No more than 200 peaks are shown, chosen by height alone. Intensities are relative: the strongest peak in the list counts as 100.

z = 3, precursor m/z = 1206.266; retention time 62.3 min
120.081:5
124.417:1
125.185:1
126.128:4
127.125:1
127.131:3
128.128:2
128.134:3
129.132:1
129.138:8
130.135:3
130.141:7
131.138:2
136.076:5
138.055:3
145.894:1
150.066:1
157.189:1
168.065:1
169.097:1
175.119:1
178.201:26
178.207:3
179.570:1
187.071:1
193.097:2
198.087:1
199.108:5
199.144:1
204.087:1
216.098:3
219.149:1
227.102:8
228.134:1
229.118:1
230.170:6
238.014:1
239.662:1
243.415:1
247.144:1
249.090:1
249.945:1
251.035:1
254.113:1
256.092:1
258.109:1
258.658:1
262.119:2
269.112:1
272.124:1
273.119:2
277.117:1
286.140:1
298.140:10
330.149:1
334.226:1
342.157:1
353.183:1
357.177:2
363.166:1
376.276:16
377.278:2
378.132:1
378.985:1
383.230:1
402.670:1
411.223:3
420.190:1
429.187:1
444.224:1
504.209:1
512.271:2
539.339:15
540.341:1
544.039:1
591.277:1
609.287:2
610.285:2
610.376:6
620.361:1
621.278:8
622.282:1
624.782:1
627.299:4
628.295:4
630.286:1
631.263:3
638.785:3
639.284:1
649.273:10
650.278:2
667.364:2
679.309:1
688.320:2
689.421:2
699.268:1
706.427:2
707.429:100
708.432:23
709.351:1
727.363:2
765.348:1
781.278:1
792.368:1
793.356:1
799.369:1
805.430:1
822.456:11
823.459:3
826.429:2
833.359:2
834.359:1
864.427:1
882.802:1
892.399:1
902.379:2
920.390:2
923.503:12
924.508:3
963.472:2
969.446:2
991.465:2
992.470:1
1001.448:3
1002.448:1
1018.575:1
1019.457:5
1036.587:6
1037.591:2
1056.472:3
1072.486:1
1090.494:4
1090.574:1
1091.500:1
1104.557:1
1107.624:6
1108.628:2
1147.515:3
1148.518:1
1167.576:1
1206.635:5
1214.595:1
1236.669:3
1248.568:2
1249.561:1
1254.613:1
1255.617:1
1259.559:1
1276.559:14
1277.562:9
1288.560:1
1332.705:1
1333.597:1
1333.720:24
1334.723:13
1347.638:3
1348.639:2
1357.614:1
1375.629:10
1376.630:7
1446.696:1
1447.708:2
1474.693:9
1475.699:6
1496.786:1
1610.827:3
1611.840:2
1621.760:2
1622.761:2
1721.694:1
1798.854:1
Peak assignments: 376.276 -> y1 +K[+229.1629]; 539.339 -> y2 +Y; 610.376 -> y3 +A; 707.429 -> y4 +P; 822.456 -> y5 +D; 923.503 -> y6 +T; 1036.587 -> y7 +L; 1107.624 -> y8 +A; 1236.669 -> y9 +E; 1333.720 -> y10 +P; 667.364 -> y10 2+; 1496.786 -> y11 +Y; 1610.827 -> y13 +GG; 649.273 -> b6; 833.359 -> b8 +PS; 920.390 -> b9 +S; 1019.457 -> b10 +V; 1090.494 -> b11 +A; 1147.515 -> b12 +G; 1276.559 -> b13 +E; 638.785 -> b13 2+; 1375.629 -> b14 +V; 688.320 -> b14 2+; 1474.693 -> b15 +V; 1621.760 -> b16 +F; 1347.638 -> b27 2+; 689.421 -> y4-H2O; 805.430 -> y5-NH3; 1018.575 -> y7-H2O; 631.263 -> b6-H2O; 902.379 -> b9-H2O; 1001.448 -> b10-H2O; 1072.486 -> b11-H2O; 1357.614 -> b14-H2O; 679.309 -> b14-H2O 2+; 193.097 -> a2; 621.278 -> a6; 892.399 -> a9; 991.465 -> a10; 1248.568 -> a13; 1446.696 -> a15; 169.097 -> internal-PA; 187.071 -> internal-GE; 198.087 -> internal-NT-H2O; 199.108 -> internal-PE-CO; 199.144 -> internal-VV; 216.098 -> internal-NT; 219.149 -> internal-VF-CO; 227.102 -> internal-PE; 228.134 -> internal-VAG; 229.118 -> internal-EV; 247.144 -> internal-VF; 254.113 -> internal-PSS-H2O; 258.109 -> internal-AGE; 262.119 -> internal-FN; 272.124 -> internal-PSS; 273.119 -> internal-NTG; 286.140 -> internal-GEV; 298.140 -> internal-PEA; 342.157 -> internal-FGH; 357.177 -> internal-VAGE; 363.166 -> internal-FNT; 411.223 -> internal-PEAL; 420.190 -> internal-FNTG; 429.187 -> internal-SFGH; 512.271 -> internal-PEALT; 627.299 -> internal-PEALTD; 120.081 -> imm F; 136.076 -> imm Y; 230.170 -> intact tag; 126.128 -> reporter ion; 127.125 -> reporter ion; 127.131 -> reporter ion; 128.128 -> reporter ion; 128.134 -> reporter ion; 129.132 -> reporter ion; 129.138 -> reporter ion; 130.135 -> reporter ion; 130.141 -> reporter ion; 131.138 -> reporter ion; 377.278 -> y1 isotope; 540.341 -> y2 isotope; 622.282 -> a6 isotope; 639.284 -> b13 2+ isotope; 650.278 -> b6 isotope; 708.432 -> y4 isotope; 823.459 -> y5 isotope; 834.359 -> b8 isotope; 924.508 -> y6 isotope; 992.470 -> a10 isotope; 1002.448 -> b10-H2O isotope; 1037.591 -> y7 isotope; 1091.500 -> b11 isotope; 1108.628 -> y8 isotope; 1148.518 -> b12 isotope; 1249.561 -> a13 isotope; 1277.562 -> b13 isotope; 1334.723 -> y10 isotope; 1376.630 -> b14 isotope; 1447.708 -> a15 isotope; 1475.699 -> b15 isotope; 1611.840 -> y13 isotope; 1622.761 -> b16 isotope
First choice: GYSFGHPSSVAGEVVFNTGLGGYPEALTDPAYK[+229.1629] - 99%
Formula: C163[13C]4H243N38[15N]O51
Backbone bonds with an ion: 22 of 32
Protein match: Carbamoyl-phosphate synthase [ammonia], mitochondrial (Cps1, Q8C196)
Neutral mass: 3615.776 Da
Order taken from the database: G1-H6, P7-S8, N17-L20

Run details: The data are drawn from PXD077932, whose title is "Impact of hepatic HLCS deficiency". The sample was sourced from Mus musculus. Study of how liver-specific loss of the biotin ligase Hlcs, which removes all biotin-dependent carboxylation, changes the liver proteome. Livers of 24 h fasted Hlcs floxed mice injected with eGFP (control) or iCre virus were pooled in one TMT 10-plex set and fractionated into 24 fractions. Sample details: run type: fraction series; material: liver; genotype: Hlcs floxed; time: 24 h fasted; tmt mix: eGFP-injected control and iCre-injected Hlcs liver knockout; fraction: 2. The enzyme used for digestion was trypsin. For these measurements the instrument was Orbitrap Fusion Lumos and fragmentation was done by HCD.